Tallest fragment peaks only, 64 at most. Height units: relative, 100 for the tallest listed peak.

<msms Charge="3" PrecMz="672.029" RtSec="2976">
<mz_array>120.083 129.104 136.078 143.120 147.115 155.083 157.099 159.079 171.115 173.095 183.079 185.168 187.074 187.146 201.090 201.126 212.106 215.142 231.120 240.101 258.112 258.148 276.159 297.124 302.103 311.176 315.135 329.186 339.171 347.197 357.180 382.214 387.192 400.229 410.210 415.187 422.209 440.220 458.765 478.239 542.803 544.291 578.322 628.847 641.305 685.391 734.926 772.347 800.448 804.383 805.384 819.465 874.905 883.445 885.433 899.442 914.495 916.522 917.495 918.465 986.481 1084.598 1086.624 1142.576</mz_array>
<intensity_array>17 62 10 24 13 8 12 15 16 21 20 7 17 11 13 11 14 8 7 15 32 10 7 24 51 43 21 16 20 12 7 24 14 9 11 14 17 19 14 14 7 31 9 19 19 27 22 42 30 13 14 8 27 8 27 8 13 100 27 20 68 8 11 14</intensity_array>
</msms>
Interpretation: DADIMVITAGINQKPGQSR - high, 99%
PTMs: none | Formula: C84H144N26O29S | Matched intensity: 22% | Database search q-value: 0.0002 | Taxon: Brochothrix thermosphacta
Marked peaks: 159.079 -> a2, 187.074 -> b2, 302.103 -> b3, 387.192 -> a4, 415.187 -> b4, 542.803 -> y10 2+, 544.291 -> y5, 578.322 -> y11 2+, 628.847 -> y12 2+, 685.391 -> y13 2+, 734.926 -> y14 2+, 800.448 -> y7, 914.495 -> y8, 1084.598 -> y10
Further peaks fit a co-eluting peptide: EAGVTIMYMAEK, 2+, precursor 671.83. Ions: 147.115 -> y1, 201.090 -> b2, 258.112 -> b3, 276.159 -> y2, 347.197 -> y3, 357.180 -> b4, 478.239 -> y4, 641.305 -> y5, 772.347 -> y6, 885.433 -> y7, 986.481 -> y8, 1142.576 -> y10

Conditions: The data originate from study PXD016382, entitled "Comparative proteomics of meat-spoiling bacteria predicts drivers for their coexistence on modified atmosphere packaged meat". The protease here was trypsin. Instrument = Q Exactive HF-X; fragmentation = HCD.